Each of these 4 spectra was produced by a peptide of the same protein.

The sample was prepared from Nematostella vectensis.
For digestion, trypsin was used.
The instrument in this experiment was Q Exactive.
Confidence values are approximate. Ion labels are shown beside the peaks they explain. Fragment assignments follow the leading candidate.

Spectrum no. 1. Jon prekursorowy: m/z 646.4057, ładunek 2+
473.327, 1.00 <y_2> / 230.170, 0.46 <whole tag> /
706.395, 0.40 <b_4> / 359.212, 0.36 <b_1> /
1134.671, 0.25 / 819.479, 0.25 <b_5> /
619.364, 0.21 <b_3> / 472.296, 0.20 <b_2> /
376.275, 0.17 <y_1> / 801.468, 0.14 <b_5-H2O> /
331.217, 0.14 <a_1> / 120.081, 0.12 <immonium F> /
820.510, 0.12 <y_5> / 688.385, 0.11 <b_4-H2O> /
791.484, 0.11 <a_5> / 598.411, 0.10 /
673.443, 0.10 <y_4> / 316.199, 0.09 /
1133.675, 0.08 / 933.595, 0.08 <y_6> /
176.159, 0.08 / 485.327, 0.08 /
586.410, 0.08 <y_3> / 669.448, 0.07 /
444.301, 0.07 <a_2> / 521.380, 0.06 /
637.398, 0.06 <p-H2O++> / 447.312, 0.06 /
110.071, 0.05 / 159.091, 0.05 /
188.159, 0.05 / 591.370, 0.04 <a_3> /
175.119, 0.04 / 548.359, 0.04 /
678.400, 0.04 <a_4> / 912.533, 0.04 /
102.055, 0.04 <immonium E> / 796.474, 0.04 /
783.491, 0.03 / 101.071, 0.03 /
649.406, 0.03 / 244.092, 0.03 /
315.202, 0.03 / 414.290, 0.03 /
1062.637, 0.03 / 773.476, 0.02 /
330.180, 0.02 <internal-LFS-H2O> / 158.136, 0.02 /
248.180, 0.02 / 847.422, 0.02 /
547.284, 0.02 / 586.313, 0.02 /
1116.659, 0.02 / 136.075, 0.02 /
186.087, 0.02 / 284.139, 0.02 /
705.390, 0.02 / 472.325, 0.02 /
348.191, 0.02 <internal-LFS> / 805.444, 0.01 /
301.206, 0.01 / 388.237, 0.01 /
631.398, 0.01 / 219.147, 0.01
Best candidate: (tmt)-ELFSIPK(tmt)
Assignment confidence: 0.99

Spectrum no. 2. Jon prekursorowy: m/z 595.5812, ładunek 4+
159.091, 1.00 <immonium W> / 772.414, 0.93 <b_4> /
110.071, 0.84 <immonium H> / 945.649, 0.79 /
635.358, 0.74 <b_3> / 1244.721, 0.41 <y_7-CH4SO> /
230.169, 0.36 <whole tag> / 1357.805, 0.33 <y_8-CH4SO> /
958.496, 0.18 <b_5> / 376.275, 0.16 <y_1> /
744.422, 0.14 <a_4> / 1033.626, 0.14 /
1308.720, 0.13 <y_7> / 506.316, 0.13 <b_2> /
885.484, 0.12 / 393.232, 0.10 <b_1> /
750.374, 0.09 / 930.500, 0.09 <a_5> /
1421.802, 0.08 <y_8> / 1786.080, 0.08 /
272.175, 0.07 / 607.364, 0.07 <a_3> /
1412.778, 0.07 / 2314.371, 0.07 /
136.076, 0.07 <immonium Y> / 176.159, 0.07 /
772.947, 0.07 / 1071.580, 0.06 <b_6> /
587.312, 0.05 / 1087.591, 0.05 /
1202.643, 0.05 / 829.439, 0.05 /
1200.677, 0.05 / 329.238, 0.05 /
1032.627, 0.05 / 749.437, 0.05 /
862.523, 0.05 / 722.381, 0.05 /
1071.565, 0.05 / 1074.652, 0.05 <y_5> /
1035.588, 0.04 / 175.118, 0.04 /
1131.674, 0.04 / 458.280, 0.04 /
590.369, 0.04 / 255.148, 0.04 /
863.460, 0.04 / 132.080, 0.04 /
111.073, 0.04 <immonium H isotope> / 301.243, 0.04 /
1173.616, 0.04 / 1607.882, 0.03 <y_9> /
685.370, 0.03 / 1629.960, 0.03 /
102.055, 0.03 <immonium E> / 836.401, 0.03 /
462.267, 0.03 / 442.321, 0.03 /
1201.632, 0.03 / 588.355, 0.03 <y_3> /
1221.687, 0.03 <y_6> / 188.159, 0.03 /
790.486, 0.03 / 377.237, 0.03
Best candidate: (tmt)-YLEHWLSM(ox)EK(tmt)DPK(tmt)
Assignment confidence: 0.99

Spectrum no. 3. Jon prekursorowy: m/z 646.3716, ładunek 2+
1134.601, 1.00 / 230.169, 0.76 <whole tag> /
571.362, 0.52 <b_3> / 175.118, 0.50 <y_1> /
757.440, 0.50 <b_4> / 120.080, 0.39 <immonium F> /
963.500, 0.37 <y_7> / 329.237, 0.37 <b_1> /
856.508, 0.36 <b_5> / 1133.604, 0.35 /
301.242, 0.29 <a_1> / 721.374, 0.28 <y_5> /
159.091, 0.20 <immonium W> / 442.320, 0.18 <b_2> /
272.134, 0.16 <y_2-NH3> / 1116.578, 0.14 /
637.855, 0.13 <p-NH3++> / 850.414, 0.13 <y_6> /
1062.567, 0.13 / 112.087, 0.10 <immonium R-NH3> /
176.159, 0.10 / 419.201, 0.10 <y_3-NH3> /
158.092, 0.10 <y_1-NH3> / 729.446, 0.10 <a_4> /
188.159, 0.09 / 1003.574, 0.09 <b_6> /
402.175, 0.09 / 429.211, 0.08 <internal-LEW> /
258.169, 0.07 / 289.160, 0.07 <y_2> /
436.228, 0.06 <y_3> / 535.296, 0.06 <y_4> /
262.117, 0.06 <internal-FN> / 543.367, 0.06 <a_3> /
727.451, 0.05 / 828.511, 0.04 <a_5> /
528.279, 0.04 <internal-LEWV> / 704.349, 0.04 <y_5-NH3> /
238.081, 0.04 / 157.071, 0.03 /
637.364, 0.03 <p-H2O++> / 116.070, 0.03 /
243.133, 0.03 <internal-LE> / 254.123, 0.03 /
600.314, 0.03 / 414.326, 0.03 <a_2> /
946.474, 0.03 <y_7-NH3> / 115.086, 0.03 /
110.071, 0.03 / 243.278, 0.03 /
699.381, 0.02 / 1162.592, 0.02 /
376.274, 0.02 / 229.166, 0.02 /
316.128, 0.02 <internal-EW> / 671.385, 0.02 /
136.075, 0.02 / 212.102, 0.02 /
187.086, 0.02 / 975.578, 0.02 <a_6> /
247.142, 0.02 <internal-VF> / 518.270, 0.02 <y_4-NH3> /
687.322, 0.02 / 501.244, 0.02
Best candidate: (tmt)-VLEWVFNR
Assignment confidence: 0.99

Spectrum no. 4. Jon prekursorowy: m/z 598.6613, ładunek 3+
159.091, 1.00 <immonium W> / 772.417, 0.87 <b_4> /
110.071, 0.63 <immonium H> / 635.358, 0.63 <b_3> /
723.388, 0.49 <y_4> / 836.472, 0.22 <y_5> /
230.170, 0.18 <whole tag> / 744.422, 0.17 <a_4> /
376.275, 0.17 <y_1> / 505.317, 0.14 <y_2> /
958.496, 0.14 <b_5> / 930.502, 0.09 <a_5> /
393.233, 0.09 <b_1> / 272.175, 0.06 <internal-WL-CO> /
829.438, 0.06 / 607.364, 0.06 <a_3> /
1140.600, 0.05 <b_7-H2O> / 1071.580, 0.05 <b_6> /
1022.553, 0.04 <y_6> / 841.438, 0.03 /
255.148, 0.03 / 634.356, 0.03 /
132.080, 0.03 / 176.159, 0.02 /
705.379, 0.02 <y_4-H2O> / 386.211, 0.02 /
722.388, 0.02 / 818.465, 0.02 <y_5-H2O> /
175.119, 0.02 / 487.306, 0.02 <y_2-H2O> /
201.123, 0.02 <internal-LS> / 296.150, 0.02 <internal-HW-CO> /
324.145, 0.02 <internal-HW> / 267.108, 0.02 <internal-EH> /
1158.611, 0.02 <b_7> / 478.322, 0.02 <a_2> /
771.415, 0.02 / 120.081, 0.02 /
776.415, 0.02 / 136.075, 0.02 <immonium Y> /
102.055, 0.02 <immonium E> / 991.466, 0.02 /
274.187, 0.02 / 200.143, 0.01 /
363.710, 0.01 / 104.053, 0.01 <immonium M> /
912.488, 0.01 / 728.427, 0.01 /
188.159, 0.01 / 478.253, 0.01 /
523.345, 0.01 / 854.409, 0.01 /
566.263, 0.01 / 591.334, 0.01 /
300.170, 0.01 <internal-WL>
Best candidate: (tmt)-YLEHWLSMEK(tmt)
Assignment confidence: 0.99

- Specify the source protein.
  phosphoenolpyruvate carboxykinase (GTP) (NEMVEDRAFT_v1g166171, A7S417).

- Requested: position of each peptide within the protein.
  YLEHWLSMEK (493-502), YLEHWLSMEKDPK (493-505), VLEWVFNR (536-543), ELFSIPK (580-586).

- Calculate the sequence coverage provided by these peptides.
  Covered residues: 28/627 (4%).